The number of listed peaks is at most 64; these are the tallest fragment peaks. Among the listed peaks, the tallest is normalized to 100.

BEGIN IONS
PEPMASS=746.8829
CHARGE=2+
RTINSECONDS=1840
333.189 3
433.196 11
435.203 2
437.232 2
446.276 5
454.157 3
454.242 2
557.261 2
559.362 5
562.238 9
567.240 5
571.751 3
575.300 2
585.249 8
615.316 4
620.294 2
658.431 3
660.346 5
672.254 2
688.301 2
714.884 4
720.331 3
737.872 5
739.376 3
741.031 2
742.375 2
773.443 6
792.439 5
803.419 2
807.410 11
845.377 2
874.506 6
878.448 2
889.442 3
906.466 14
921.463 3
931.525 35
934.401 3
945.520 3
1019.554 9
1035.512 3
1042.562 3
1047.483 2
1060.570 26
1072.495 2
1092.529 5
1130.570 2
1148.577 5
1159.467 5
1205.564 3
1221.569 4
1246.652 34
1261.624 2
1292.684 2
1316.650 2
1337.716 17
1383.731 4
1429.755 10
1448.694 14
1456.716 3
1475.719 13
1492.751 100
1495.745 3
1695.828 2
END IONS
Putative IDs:
1. M[Oxidation]VWEGTDVILTGR (prob. 99%)
Mods: oxidation on M1 | Formula: C65H105N17O21S | Calculated monoisotopic mass: 1491.7392 Da | Precursor error: +8.1 ppm | Bonds covered: 9 of 12 | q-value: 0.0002 | Precursor neutral mass: 1491.751 Da | Specificity: one end was not made by the enzyme
Fragment assignments:
y3+: 333.189
b3+: 433.196
y4+: 446.276
y5+: 559.362
b4+: 562.238
y11-NH3++: 615.316
y6+: 658.431
precursor-CH4SO++: 714.884
precursor-H2O++: 737.872
y8+: 874.506
y9+: 931.525
b8+: 934.401
y10-H2O+: 1042.562
b9+: 1047.483
y10+: 1060.570
y11+: 1246.652
b11+: 1261.624
precursor+: 1492.751

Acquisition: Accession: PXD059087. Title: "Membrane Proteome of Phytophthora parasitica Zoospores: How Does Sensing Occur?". Sample origin: Phytophthora nicotianae. Experimental condition: material: zoospore flagella membrane fraction; time: zoospore stage; medium: V8 liquid medium, then 2% water agar for 7 days, zoospores released in water; extract: membrane-enriched (Mem-PER), SDS-PAGE gel band in-gel tryptic digest. Proteins were subjected to digestion with trypsin. The experiment used timsTOF Pro as its mass spectrometer.